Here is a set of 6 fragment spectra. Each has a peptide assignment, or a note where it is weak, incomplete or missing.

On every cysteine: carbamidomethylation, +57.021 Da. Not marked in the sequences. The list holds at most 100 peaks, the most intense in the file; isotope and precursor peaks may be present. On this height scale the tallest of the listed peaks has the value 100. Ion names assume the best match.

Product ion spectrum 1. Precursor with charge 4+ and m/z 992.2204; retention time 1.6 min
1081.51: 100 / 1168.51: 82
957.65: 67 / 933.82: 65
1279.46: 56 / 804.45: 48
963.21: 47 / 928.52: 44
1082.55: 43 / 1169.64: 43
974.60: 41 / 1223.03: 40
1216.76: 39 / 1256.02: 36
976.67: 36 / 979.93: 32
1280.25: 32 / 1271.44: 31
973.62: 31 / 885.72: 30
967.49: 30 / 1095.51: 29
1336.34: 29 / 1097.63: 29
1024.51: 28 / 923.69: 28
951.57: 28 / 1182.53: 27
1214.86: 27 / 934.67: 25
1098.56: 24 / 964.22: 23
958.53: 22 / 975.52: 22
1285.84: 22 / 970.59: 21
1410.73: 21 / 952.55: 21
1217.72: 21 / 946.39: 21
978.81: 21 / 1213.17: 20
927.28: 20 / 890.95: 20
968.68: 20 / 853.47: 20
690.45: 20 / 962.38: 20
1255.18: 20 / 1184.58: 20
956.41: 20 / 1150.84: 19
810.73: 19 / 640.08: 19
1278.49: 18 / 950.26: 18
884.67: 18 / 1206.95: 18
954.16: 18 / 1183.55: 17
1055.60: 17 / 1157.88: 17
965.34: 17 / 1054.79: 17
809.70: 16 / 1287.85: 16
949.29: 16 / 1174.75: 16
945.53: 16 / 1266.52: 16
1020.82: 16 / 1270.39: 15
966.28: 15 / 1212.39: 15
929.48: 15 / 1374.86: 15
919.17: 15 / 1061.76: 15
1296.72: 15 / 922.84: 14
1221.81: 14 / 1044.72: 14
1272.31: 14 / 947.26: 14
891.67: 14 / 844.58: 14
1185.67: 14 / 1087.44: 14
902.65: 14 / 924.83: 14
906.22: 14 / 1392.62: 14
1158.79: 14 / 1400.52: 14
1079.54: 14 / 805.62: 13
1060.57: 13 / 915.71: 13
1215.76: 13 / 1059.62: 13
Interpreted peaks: y6 = 690.45 | y7 = 804.45 | y8 = 967.49 | y9 = 1024.51 | y10 = 1081.51 | y11 = 1182.53 | b10 = 973.62 | b17++ = 915.71 | b19++ = 1020.82 | b22++ = 1214.86 | b23++ = 1271.44 | b25+++ = 928.52 | y7 isotope = 805.62 | y8 isotope = 968.68 | y10 isotope = 1082.55 | y11 isotope = 1183.55
Suggested sequence: IGSFEAALLAYVDRDHAPLMQEINQTGGYNDEIEGK selected as M+1
Posterior probability: 0.25
Next best: IGSFEAALLAYVDRDHAPLMQ(deam)EINQTGGYNDEIEGK 0.10; IGSFEAALLAYVDR(cit)DHAPLMQEINQTGGYNDEIEGK 0.10; IGSFEAALLAYVDRDHAPLMQEIN(deam)QTGGYNDEIEGK 0.10

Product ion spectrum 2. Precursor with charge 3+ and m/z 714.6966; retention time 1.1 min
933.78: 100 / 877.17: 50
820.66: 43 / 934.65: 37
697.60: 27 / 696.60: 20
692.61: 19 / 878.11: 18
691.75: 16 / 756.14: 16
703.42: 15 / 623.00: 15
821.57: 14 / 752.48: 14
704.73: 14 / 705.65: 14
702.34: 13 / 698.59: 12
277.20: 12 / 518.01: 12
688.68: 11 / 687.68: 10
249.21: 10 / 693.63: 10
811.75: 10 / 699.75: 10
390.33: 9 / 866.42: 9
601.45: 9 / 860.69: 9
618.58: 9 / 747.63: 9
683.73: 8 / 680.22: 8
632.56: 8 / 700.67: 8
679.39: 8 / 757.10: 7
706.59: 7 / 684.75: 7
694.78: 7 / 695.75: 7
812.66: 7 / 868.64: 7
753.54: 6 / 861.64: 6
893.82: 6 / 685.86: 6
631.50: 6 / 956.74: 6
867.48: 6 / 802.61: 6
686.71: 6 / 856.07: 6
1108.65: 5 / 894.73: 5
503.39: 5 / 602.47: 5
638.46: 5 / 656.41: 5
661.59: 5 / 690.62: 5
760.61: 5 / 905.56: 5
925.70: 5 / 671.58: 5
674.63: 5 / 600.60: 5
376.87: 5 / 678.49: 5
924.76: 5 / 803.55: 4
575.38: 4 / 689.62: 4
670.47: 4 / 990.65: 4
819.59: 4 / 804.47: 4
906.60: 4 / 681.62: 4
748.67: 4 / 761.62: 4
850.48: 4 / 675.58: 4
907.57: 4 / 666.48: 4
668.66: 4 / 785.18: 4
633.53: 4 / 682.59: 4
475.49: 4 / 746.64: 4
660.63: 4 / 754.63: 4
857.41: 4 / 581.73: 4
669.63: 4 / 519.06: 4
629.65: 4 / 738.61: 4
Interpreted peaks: y6 = 752.48 | y12++ = 692.61 | y14++ = 820.66 | y15++ = 877.17 | y16+++ = 623.00 | b2 = 277.20 | b3 = 390.33 | b4 = 503.39 | b5 = 631.50 | a2 = 249.21 | y16++ or b16++ = 933.78 | y6 isotope = 753.54
Suggested sequence: YLLLQQFSNPAN(deam)PEIHEK
Posterior probability: 0.30
Next best: YLLLQQFSN(deam)PANPEIHEK 0.25; YLLLQQ(deam)FSNPANPEIHEK 0.25; YLLLQ(deam)QFSNPANPEIHEK 0.15
The fragments leave the site open.

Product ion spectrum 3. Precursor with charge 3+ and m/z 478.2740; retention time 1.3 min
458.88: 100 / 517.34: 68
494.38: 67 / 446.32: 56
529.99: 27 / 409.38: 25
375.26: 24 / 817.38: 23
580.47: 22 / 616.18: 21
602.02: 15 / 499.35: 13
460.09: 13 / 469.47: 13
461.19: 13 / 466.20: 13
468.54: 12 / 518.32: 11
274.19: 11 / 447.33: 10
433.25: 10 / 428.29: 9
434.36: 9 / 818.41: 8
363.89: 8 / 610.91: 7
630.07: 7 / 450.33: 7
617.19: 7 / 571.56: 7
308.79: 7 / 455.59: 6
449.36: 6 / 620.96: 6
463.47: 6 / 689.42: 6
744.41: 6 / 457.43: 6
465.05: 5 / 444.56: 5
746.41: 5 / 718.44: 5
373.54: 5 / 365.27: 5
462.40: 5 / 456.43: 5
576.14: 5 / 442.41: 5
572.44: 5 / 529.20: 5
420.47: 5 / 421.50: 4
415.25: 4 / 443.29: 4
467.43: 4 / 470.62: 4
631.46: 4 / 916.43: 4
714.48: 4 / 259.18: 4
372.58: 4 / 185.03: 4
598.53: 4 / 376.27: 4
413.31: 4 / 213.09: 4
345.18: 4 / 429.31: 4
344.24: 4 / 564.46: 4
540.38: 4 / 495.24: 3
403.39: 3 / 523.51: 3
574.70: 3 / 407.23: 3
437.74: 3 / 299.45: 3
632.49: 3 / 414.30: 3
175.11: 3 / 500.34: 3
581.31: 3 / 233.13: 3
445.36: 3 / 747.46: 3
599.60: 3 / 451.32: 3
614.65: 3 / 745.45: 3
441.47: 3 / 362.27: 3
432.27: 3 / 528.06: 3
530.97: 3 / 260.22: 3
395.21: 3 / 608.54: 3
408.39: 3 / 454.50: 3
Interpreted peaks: y1 = 175.11 | y2 = 274.19 | y3 = 375.26 | y4 = 446.32 | y5 = 517.34 | y8 = 744.41 | b2 = 213.09 | b4 = 413.31 | b6 = 689.42 | b7 = 746.41 | b8 = 817.38 | b8++ = 409.38 | b9 = 916.43 | b9++ = 458.88 | b10++ = 494.38 | b11++ = 529.99 | b12++ = 580.47 | y4-H2O = 428.29 | y5-H2O = 499.35 | y12-H2O++ = 602.02 | y3 isotope = 376.27 | y4 isotope = 447.33 | y5 isotope = 518.32 | y8 isotope = 745.45 | b7 isotope = 747.46 | b8 isotope = 818.41
Suggested sequence: (ac)-AVSLYLGAVAATVR
Posterior probability: 0.80

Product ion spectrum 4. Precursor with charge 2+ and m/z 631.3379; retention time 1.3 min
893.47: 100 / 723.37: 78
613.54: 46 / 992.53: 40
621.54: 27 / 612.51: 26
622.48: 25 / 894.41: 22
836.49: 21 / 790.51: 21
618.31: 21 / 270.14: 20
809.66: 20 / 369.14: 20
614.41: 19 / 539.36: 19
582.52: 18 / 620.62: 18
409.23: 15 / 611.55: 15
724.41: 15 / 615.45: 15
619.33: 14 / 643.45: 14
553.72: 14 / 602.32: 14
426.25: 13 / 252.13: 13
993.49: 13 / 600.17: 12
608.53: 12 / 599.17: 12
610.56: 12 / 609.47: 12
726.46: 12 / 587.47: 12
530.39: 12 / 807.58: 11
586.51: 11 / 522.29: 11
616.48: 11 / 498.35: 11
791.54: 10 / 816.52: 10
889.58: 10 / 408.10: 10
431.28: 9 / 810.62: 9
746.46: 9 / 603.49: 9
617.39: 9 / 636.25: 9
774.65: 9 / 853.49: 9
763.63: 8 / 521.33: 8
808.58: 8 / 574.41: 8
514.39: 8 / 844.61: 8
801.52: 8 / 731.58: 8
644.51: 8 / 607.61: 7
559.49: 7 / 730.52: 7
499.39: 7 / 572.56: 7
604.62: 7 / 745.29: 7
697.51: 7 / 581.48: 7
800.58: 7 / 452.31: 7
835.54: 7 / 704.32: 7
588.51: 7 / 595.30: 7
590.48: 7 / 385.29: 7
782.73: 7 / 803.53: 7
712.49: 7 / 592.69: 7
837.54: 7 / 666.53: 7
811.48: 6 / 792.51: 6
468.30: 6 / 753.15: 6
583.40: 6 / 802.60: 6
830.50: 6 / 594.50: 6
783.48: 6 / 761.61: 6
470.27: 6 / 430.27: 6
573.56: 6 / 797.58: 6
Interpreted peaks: y4 = 522.29 | y5 = 636.25 | y6 = 723.37 | y7 = 836.49 | y8 = 893.47 | y9 = 992.53 | b2 = 270.14 | b3 = 369.14 | b4 = 426.25 | b5 = 539.36 | b8 = 853.49 | y5-H2O = 618.31 | b2-H2O = 252.13 | b5-H2O = 521.33 | b8-H2O = 835.54 | y3 or b4-NH3 = 409.23 | y6 isotope = 724.41 | y7 isotope = 837.54 | y8 isotope = 894.41 | y9 isotope = 993.49
Suggested sequence: (ac)-LNVGISNIFDK
Posterior probability: 0.85
Modifications: acetylation on the N-terminus | Chemical formula: C57H92N14O18 | Matched intensity: 35% | Cleavages seen: 7 of 10 | Stretches of unproven order: L1-N2, F9-K11

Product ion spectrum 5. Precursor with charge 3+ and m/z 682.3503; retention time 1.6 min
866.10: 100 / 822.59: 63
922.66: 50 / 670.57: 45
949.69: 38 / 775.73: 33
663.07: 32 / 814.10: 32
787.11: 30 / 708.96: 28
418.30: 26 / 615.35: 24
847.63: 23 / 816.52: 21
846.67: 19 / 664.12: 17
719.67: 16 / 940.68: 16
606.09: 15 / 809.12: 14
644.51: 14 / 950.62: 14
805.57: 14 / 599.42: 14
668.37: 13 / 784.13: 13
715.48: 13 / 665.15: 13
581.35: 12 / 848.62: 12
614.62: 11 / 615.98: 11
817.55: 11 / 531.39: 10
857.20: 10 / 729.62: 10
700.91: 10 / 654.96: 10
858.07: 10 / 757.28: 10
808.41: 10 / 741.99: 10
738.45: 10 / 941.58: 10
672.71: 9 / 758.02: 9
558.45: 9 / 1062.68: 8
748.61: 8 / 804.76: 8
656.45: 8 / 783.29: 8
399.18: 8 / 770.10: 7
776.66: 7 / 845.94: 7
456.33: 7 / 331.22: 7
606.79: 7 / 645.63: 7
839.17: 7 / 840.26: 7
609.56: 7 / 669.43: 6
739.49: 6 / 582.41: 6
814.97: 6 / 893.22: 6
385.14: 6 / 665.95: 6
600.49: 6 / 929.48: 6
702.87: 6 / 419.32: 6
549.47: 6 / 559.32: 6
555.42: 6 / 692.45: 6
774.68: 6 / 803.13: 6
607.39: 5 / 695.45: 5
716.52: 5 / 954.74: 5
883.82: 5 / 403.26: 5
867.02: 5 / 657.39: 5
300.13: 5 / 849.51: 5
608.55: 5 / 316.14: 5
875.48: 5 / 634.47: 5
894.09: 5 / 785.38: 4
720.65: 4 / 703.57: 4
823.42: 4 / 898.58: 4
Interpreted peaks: y3 = 331.22 | y4 = 418.30 | y5 = 531.39 | y7 = 715.48 | y8 = 816.52 | y11++ = 558.45 | y14++ = 708.96 | b11++ = 615.35 | b14++ = 758.02 | b15-H2O++ = 805.57 | y6 or y13++ = 644.51 | y4 isotope = 419.32 | y7 isotope = 716.52 | y8 isotope = 817.55
Suggested sequence: QHEFSQ(deam)ATGELTALLSAIK
Posterior probability: 0.30
Next best: Q(deam)HEFSQATGELTALLSAIK 0.20; QHEFSQATGELTALLSAIK selected as M+1 0.20

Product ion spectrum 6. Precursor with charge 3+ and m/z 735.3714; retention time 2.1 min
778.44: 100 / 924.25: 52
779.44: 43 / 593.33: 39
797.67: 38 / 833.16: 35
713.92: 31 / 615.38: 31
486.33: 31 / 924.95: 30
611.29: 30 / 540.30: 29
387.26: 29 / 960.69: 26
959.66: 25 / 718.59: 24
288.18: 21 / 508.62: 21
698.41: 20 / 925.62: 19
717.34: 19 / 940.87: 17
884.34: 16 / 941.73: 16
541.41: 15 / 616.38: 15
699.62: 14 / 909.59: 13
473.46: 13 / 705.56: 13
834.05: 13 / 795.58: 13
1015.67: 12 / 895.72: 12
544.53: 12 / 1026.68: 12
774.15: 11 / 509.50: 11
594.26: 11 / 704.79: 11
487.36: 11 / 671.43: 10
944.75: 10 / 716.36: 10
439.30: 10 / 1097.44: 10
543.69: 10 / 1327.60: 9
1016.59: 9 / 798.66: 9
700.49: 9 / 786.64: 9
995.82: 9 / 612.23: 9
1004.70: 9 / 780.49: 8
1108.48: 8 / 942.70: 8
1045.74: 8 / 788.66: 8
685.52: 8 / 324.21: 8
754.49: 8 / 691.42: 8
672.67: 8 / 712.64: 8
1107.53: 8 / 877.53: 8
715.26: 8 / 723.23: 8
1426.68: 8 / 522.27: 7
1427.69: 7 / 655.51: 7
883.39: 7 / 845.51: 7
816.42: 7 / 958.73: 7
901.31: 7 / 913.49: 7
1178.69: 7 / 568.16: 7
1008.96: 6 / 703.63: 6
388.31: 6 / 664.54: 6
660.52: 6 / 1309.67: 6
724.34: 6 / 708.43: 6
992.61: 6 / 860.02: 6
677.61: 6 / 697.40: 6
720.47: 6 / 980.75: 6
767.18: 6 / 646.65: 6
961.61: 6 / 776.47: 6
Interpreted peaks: y2 = 288.18 | y3 = 387.26 | y4 = 486.33 | y5 = 615.38 | y6 = 778.44 | y7 = 877.53 | y8 = 992.61 | y9 = 1107.53 | y10 = 1178.69 | y14++ = 797.67 | y15++ = 833.16 | y16++ = 883.39 | y17++ = 940.87 | b3 = 324.21 | b5 = 540.30 | b6 = 611.29 | b7 = 698.41 | b9 = 913.49 | b11 = 1097.44 | b13 = 1327.60 | b13++ = 664.54 | b14 = 1426.68 | b14++ = 713.92 | b15++ = 795.58 | b16++ = 860.02 | b17++ = 909.59 | b19++ = 1015.67 | b5-H2O = 522.27 | b6-H2O = 593.33 | b13-H2O = 1309.67 | b14-H2O++ = 704.79 | b4 or y7++ = 439.30 | y3 isotope = 388.31 | y4 isotope = 487.36 | b6-H2O isotope = 594.26 | b6 isotope = 612.23 | y5 isotope = 616.38 | y6 isotope = 779.44 | b14 isotope = 1427.69
Suggested sequence: LD(-h2o)LDTASSQLADDVYEVVLR
Posterior probability: 0.65
Next best: LDLD(-h2o)TASSQLADDVYEVVLR 0.20
The fragments leave the site open.

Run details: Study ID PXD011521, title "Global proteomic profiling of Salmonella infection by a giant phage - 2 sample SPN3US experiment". Peptides were generated by digestion with trypsin. Source instrument: LTQ Orbitrap Velos. Expect fragment mass errors of up to 0.5 m/z.